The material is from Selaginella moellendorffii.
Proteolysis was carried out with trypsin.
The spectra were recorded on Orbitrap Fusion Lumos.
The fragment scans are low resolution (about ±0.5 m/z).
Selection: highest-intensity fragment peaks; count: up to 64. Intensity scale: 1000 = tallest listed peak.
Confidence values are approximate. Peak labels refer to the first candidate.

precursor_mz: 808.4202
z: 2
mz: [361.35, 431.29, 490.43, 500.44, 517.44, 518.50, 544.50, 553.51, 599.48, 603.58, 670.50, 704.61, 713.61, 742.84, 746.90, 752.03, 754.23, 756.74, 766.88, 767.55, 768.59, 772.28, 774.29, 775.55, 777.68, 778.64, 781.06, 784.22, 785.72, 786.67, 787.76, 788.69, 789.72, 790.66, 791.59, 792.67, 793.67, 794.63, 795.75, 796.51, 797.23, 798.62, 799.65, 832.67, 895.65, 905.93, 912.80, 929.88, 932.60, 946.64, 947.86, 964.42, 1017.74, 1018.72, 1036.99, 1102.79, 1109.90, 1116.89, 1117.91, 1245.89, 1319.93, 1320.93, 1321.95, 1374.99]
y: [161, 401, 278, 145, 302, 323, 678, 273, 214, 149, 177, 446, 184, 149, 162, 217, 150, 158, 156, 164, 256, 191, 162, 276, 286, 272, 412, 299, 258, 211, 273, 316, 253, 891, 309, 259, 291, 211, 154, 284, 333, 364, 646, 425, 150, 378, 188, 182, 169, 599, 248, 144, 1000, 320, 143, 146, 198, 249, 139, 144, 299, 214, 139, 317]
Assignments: 361.35 y3, 490.43 y4, 500.44 b4, 599.48 b5, 603.58 y5, 670.50 b6, 704.61 y6, 752.03 y14++, 767.55 b7-NH3, 775.55 y7, 799.65 prec-H2O++, 832.67 y8, 895.65 b9-NH3, 946.64 y9, 1017.74 y10, 1018.72 y10 isotope, 1116.89 y11, 1117.91 y11 isotope, 1245.89 y12, 1374.99 y13
Candidate peptides: {"LQEEVANGATIESVR": "very strong"}
PTMs: none
Formula: C67H114N20O26
Calculated mass: 1614.8213 Da
Mass error: +2.8 ppm
Explained intensity: 35%
Bond coverage: 12 of 14
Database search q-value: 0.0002
Residues the ladder does not order: S13-R15